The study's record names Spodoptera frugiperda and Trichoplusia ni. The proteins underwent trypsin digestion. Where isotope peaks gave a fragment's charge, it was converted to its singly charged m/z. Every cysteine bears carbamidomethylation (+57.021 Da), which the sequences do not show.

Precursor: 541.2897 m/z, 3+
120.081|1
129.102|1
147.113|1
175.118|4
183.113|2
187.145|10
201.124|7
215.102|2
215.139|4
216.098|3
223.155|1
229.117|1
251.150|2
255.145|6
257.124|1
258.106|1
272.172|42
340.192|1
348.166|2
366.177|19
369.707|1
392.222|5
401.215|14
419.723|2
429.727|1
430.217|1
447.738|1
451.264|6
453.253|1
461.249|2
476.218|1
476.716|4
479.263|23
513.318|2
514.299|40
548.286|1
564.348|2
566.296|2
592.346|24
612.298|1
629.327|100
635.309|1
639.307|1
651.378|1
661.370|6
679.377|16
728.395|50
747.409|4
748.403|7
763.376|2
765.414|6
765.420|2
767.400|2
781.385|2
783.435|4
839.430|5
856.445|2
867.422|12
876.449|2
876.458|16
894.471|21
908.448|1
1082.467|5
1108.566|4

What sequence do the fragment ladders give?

Precursor m/z = 541.2897, charge = 3+, neutral mass = 1620.847 Da.

y ladder, starting at 19.018 for water plus a proton, read from the C-terminus:
y1 175.118: +156.100 = R
y2 272.172: +97.054 = P
y3 401.215: +129.043 = E
y4 514.299: +113.084 = L/I
y5 629.327: +115.028 = D
y6 728.395: +99.068 = V
y7 856.445: +128.050 = Q
Between the last y ion and the whole peptide (MH+): 765.41 = a stretch of undetermined residues

b ladder from the N-terminus, baseline proton = 1.007:
b2 229.117: +228.110 = a gap that fits D + L/I, or E + V, or M + P (order open)
b3 366.177: +137.060 = H
b4 479.263: +113.086 = L/I
b5 592.346: +113.083 = L/I
b6 679.377: +87.031 = S
b8 894.471: +215.094 = a gap that fits N + T, or Q + S (order open)
b10 1108.566: +214.095 = a gap that fits D + V (order open)

Across the two ladders, b 679.377 to the complement of y 856.445: 87.04 = S

Combined: <gap 228.110>HLLSSQVDLEPR. These steps give only the mass of each gap. Each L may be isoleucine.

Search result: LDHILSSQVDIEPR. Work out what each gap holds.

228.110: LD, 228.111 by calculation
The whole peptide comes to 1620.847 Da, against 1620.847 measured.

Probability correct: 99%
Peak annotations: 175.118 y1, 272.172 y2, 401.215 y3, 514.299 y4, 629.327 y5, 728.395 y6, 856.445 y7, 229.117 b2, 366.177 b3, 479.263 b4, 592.346 b5, 679.377 b6, 340.192 b6²⁺, 894.471 b8, 447.738 b8²⁺, 1108.566 b10, 255.145 y2-NH3, 612.298 y5-NH3, 839.430 y7-NH3, 419.723 y7-H2O²⁺, 348.166 b3-H2O, 461.249 b4-H2O, 661.370 b6-H2O, 748.403 b7-H2O, 876.458 b8-H2O, 201.124 a2, 451.264 a4, 564.348 a5, 215.102 internal VD, 216.098 internal SQ, 223.155 internal HI-CO, 251.150 internal HI